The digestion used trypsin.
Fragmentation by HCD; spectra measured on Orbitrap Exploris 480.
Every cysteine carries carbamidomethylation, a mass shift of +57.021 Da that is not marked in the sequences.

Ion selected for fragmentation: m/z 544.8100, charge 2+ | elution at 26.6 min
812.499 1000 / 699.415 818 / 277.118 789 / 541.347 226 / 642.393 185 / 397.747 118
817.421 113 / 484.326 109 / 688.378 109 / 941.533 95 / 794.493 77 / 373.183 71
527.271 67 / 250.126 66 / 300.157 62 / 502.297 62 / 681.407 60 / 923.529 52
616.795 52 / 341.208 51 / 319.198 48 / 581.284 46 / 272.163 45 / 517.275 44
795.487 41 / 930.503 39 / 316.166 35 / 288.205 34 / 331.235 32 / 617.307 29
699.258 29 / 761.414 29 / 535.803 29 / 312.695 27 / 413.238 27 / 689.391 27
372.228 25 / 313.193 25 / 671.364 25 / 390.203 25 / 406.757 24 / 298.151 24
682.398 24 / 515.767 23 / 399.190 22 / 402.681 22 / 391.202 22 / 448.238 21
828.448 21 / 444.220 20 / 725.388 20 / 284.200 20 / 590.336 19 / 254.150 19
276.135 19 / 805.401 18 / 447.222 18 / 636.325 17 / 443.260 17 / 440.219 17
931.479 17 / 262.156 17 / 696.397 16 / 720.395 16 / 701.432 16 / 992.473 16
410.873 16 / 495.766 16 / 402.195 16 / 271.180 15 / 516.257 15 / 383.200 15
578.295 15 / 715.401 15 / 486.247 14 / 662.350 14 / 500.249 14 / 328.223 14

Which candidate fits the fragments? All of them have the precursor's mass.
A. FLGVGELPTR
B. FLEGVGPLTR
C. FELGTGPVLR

Choice C (FELGTGPVLR).

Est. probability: 99%
Peaks accounted for:
GPV internal: 254.150
y(5)(2+): 271.180
LGT internal: 272.163
b(2): 277.118
y(2): 288.205
ELG internal: 300.157
y(6)-18(2+): 312.695
y(7)-18(2+): 341.208
b(3): 390.203
y(8)-18(2+): 397.747
y(8)(2+): 406.757
b(4): 447.222
y(4): 484.326
parent-18(2+): 535.803
y(5): 541.347
y(6): 642.393
y(7)-18: 681.407
y(7): 699.415
y(8)-18: 794.493
y(8): 812.499
y(9)-18: 923.529
y(9): 941.533